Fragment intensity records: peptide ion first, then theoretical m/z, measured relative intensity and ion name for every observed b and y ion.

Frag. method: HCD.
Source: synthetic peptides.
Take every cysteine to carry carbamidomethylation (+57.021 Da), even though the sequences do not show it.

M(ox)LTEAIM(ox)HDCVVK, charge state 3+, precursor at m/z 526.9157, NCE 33
147.113 100 y(1)
173.128 48 y(3)^2+
246.181 31 y(2)
261.127 42 b(2)
310.657 10 y(5)^2+

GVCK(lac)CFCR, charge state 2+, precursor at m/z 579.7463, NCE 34
157.097 67 b(2)
175.119 100 y(1)
317.128 4 b(3)
339.141 14 b(5)^2+

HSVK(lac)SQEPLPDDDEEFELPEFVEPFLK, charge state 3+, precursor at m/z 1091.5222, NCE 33
147.113 20 y(1)
260.197 21 y(2)
504.318 68 y(4)
633.361 23 y(5)
868.416 62 b(7)
1078.553 61 b(9)
1105.593 100 y(9)

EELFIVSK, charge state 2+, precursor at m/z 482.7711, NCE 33
147.113 100 y(1)
234.145 26 y(2)
259.092 4 b(2)
333.213 17 y(3)
418.250 7 y(7)^2+
446.297 12 y(4)
593.366 12 y(5)
706.450 5 y(6)
835.492 10 y(7)